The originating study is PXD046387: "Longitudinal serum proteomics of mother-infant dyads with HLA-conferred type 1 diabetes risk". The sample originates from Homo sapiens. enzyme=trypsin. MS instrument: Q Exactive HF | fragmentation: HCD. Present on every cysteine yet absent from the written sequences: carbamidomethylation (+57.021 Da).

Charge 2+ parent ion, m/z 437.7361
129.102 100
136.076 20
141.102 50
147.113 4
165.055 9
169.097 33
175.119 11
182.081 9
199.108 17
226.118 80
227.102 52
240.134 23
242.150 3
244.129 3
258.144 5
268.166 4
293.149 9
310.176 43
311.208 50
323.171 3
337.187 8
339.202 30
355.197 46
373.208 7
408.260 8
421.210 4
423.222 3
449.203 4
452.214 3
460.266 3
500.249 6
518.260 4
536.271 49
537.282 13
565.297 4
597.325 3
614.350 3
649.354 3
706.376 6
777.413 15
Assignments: y1 +Y = 182.081, y2 +K = 310.176, y4 +PE = 536.271, y5 +L = 649.354, y6 +G = 706.376, y7 +A = 777.413, b2 +PA = 169.097, b3 +G = 226.118, b4 +L = 339.202, b6 +PE = 565.297, y2-NH3 = 293.149, y3-H2O = 421.210, y4-H2O = 518.260, a2 = 141.102, a4 = 311.208, int. PE-CO = 199.108, int. PE = 227.102, int. EK-H2O = 240.134, int. AGL = 242.150, int. EK = 258.144, int. GLP = 268.166, int. PEK-H2O = 337.187, int. PEK = 355.197, Imm-Y = 136.076
Sequence: PAGLPEKY - 0.99
Mods: none
Elemental formula: C41H63N9O12
Precursor error: -2.3 ppm
Intensity explained: 75%
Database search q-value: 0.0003
Order not shown by the fragments: P5-E6